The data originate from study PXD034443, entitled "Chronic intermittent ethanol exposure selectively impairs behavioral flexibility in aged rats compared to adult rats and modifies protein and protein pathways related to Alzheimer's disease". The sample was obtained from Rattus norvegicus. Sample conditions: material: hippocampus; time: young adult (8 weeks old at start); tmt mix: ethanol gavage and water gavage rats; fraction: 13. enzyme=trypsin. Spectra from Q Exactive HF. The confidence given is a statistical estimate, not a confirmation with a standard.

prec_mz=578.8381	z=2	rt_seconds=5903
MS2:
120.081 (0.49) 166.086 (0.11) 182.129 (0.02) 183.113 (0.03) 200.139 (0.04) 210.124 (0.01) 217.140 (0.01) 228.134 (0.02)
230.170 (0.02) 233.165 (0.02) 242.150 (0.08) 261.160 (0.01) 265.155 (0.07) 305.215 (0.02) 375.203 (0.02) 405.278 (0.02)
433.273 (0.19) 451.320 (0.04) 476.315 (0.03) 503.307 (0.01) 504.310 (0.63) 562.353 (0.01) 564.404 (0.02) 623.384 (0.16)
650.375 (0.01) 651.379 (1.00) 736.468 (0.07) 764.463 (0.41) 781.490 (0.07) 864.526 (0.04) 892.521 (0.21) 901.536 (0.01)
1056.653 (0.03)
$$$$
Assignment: [TMTpro]-QAFLQVF [99%]
Chemical formula: C50[13C]7H86N10[15N]2O13
Error: +0.3 ppm
Share of listed intensity explained: 93%
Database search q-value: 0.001
Source protein: Neural cell adhesion molecule 2 (Ncam2, Q6RKB3)
Location: 293-299
Taxon: Rattus norvegicus
Neutral mass: 1155.662 Da
Cleavage: one end was not made by the enzyme
Residues the ladder does not order: none
Peak identities:
  166.086 y1
  265.155 y2
  433.273 b1
  504.310 b2
  651.379 b3
  764.463 b4
  892.521 b5
  375.203 y3-18
  405.278 a1
  476.315 a2
  623.384 a3
  736.468 a4
  864.526 a5
  200.139 internal QV-28
  228.134 internal QV
  233.165 internal FL-28
  242.150 internal LQ
  261.160 internal FL
  120.081 Imm-F
  305.215 cleaved tag